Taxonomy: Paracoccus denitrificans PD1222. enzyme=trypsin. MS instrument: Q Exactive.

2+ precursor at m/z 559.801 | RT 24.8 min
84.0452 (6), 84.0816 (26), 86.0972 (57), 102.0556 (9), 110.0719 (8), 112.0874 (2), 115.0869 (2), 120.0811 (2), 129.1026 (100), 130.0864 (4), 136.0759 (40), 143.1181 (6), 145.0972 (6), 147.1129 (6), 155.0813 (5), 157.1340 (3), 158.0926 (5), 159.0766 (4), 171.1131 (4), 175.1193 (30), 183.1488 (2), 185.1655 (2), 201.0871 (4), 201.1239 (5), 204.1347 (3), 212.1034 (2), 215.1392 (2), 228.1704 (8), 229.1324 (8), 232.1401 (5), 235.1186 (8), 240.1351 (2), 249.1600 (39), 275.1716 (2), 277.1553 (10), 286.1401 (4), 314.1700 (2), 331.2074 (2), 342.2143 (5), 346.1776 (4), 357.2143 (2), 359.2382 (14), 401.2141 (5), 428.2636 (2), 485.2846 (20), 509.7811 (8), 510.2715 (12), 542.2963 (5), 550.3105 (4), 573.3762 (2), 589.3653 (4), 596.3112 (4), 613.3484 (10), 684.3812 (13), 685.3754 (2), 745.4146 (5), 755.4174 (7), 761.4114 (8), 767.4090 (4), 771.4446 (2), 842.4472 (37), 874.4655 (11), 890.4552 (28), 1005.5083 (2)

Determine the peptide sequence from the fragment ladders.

Taking the precursor at m/z 559.801 with its charge of 2+, we get a neutral mass of 1117.587 Da.

The y-ion series, read from the C-terminus, with a start of 19.018 (water plus a proton):
y1 175.1193: +156.1015 = R
y2 232.1401: +57.0208 = G
y3 331.2074: +99.0673 = V
y4 428.2636: +97.0562 = P
y5 485.2846: +57.0210 = G
y6 613.3484: +128.0638 = Q
y7 684.3812: +71.0328 = A
y8 755.4174: +71.0362 = A
y9 842.4472: +87.0298 = S
y10 1005.5083: +163.0611 = Y
Whole peptide (MH+) minus the last y ion: 113.09 = L/I

Match: LYSAAQGPVGR, calculated mass 1117.588 Da. Note that the steps do not separate L from I.

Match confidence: almost certain
Fragment ions: 84.0452 is imm(Q-NH3), 86.0972 is imm(L/I), 112.0874 is imm(R-NH3), 136.0759 is imm(Y), 155.0813 is GP internal, 158.0926 is y1-NH3, 159.0766 is SA internal, 175.1193 is y1, 232.1401 is y2, 249.1600 is a2, 277.1553 is b2, 331.2074 is y3, 346.1776 is b3-H2O, 428.2636 is y4, 485.2846 is y5, 596.3112 is y6-NH3, 613.3484 is y6, 684.3812 is y7, 755.4174 is y8, 842.4472 is y9, 1005.5083 is y10